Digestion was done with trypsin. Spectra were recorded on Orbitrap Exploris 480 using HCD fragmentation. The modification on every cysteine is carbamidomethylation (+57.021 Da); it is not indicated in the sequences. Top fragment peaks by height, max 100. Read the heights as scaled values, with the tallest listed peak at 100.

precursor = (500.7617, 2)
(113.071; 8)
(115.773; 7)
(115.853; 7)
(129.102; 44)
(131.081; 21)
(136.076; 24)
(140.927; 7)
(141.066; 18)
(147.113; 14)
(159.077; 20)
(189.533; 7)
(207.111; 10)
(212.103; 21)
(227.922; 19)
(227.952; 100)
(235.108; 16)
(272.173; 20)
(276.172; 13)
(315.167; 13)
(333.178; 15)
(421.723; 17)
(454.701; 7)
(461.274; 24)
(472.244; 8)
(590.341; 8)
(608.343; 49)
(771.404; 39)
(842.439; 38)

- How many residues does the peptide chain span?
  Residues: 9.

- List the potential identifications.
    GTAYFKEGK, probability 99%

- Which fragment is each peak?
  y1-H2O 129.102, a2 131.081, Imm-Y 136.076, b2-H2O 141.066, y1 147.113, b2 159.077, b3-H2O 212.103, internal AY 235.108, internal FK 276.172, y3-H2O 315.167, y3 333.178, y7²⁺ 421.723, y4 461.274, y8²⁺ 472.244, y5-H2O 590.341, y5 608.343, y6 771.404, y7 842.439